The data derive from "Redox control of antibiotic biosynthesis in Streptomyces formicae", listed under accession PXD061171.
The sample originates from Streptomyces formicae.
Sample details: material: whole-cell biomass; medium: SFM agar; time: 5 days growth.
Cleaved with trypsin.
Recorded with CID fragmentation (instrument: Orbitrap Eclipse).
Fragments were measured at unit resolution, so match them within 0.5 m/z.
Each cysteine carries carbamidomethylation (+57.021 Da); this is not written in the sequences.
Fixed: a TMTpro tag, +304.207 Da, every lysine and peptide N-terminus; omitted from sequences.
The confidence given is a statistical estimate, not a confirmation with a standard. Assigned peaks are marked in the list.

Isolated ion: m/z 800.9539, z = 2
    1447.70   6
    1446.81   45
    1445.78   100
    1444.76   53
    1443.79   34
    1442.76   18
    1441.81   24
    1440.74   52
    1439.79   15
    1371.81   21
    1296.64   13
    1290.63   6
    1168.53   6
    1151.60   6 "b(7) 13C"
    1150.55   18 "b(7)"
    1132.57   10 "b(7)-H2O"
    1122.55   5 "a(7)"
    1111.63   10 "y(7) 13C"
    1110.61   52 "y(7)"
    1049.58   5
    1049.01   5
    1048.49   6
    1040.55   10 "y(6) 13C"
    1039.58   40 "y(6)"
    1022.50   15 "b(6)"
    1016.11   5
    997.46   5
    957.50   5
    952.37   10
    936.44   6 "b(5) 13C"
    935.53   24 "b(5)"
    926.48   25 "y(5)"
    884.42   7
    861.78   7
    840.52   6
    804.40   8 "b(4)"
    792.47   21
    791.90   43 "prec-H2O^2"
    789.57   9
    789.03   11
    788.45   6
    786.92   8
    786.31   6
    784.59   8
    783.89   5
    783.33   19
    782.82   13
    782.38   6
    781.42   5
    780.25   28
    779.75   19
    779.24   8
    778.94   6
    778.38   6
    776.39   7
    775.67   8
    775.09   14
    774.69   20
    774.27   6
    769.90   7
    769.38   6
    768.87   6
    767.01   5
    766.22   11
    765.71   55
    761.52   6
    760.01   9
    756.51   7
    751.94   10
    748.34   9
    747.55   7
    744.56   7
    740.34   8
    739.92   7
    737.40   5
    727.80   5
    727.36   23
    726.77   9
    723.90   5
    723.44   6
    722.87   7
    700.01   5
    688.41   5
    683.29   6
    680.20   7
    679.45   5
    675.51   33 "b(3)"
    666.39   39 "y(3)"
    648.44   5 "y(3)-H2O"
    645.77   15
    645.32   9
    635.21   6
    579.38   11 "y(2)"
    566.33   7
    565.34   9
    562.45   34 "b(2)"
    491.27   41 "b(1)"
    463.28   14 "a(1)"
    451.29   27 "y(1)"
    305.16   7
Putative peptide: WALEMSQK, 0.99
Modifications: only the fixed ones; Molecular formula: C60[13C]14H119N13[15N]4O19S; Explained intensity: 32%; Backbone bonds with an ion: 7 of 7; Observed mass: 1599.893 Da; Residues the ladder does not order: none